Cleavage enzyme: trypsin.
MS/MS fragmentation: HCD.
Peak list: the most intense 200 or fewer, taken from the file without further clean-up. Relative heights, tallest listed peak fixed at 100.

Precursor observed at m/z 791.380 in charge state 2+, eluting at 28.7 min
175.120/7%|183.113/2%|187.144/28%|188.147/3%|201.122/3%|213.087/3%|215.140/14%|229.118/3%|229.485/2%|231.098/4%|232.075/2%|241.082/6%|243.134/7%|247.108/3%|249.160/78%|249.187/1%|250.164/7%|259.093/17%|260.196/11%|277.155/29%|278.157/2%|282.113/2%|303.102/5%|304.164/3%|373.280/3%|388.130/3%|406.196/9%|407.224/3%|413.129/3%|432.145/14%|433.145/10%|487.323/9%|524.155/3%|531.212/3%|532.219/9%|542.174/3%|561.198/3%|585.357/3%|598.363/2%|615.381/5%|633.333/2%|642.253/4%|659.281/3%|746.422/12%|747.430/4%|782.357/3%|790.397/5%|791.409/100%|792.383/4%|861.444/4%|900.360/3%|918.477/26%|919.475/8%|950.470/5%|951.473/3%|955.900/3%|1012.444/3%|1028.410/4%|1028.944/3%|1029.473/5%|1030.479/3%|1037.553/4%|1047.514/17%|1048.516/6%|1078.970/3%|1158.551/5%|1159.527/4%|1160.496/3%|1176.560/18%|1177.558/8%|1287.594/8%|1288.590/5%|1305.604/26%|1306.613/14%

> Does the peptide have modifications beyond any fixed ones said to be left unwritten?
Modifications to report: none.

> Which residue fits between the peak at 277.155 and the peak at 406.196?
Between the peaks lies a gap of 129.041, matching glutamate (E), for which the residue mass is 129.043.

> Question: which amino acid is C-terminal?
Lysine, K.

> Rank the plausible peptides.
YLEEEGDMQNIIK (firm)

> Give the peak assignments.
249.16 a2, 277.16 b2, 918.48 y8, 1305.60 y11, 1176.56 y10, 1047.51 y9, 259.09 internal EE, 215.14 internal LE-CO, 1306.61 y11 M+1, 746.42 y6, 260.20 y2, 487.32 y4, 406.20 b3, 1287.59 y11-H2O, 919.48 y8 M+1, 1177.56 y10 M+1, 243.13 internal LE, 250.16 a2 M+1, 1048.52 y9 M+1, 241.08 internal EE-H2O, 1288.59 y11-H2O M+1, 615.38 y5, 1158.55 y10-H2O, 861.44 y7, 747.43 y6 M+1, 1159.53 y10-NH3, 231.10 internal EE-CO, 373.28 y3, 278.16 b2 M+1, 598.36 y5-NH3